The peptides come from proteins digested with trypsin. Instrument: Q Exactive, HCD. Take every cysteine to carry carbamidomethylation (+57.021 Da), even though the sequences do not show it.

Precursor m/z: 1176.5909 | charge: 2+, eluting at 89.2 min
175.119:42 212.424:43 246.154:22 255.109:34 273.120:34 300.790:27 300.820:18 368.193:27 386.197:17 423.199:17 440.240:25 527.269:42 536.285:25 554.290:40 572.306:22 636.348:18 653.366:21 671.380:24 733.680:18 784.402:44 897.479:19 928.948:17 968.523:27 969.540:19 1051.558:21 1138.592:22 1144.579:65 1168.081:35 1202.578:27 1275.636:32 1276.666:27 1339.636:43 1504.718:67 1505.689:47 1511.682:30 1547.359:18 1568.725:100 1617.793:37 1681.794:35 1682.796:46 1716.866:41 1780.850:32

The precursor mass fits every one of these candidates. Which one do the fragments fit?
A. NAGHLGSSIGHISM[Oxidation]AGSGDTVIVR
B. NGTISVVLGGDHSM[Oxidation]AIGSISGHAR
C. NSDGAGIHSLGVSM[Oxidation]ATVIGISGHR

B, sequence NGTISVVLGGDHSM[Oxidation]AIGSISGHAR.

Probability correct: 0.99
Identified fragments: 175.119 y1+, 246.154 y2+, 255.109 b3-H2O+, 273.120 b3+, 368.193 b4-H2O+, 386.197 b4+, 423.199 y4-NH3+, 440.240 y4+, 527.269 y5+, 554.290 b6-H2O+, 572.306 b6+, 653.366 b7-H2O+, 671.380 b7+, 784.402 y8+, 897.479 y9+, 968.523 y10+, 1051.558 y11-CH4SO+, 1138.592 y12-CH4SO+, 1144.579 p-CH4SO++, 1168.081 p-NH3++, 1202.578 y12+, 1339.636 y13+, 1504.718 y16-CH4SO+, 1511.682 y15+, 1568.725 y16+, 1617.793 y17-CH4SO+, 1681.794 y17+, 1682.796 y17+ 13C, 1716.866 y18-CH4SO+, 1780.850 y18+